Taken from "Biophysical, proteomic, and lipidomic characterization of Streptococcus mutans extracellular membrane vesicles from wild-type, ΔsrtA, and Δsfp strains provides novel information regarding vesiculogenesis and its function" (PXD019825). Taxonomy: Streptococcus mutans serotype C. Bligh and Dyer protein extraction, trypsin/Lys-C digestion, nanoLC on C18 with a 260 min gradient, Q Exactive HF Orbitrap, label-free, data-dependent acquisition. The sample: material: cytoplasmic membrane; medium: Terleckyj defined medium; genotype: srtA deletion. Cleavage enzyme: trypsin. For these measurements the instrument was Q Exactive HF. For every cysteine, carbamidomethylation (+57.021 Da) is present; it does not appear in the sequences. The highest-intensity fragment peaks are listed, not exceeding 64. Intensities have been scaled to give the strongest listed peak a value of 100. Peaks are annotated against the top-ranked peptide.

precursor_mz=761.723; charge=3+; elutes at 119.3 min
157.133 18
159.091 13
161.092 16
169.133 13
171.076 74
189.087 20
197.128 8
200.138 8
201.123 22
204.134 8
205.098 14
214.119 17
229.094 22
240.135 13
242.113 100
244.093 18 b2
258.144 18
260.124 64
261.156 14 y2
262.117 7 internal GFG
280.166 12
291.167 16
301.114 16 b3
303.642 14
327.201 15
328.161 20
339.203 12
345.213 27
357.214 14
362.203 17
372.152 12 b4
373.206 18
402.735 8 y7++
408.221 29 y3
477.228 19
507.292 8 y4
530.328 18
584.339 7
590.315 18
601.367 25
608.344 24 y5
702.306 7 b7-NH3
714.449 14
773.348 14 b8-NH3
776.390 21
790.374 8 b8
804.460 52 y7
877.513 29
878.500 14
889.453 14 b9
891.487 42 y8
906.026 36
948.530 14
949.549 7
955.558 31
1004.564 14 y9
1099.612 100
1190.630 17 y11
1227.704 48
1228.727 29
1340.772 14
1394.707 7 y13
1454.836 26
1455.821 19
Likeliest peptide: NEGALYAAVGFGELSPVTVFNK
Posterior probability: 0.99
Chemical formula: C105H159N25O32 | Theoretical neutral mass: 2282.1583 Da | Intensity explained: 22% | Backbone bonds with an ion: 13 of 21 | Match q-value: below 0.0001 | Protein's organism: Streptococcus mutans | Order taken from the database: N1-E2, L5-A8, G10-F11, G12-E13, P16-V17, N21-K22
Further peaks fit a co-eluting peptide: TSAIVGSLVNIKPLLWLDASGK, 3+, precursor 761.44. Ions: b2 = 189.087 | y2 = 204.134 | b3 = 260.124 | y3 = 291.167 | y4 = 362.203 | b4 = 373.206 | y5 = 477.228 | y6 = 590.315 | y7 = 776.390 | y10 = 1099.612 | y11 = 1227.704 | y13 = 1454.836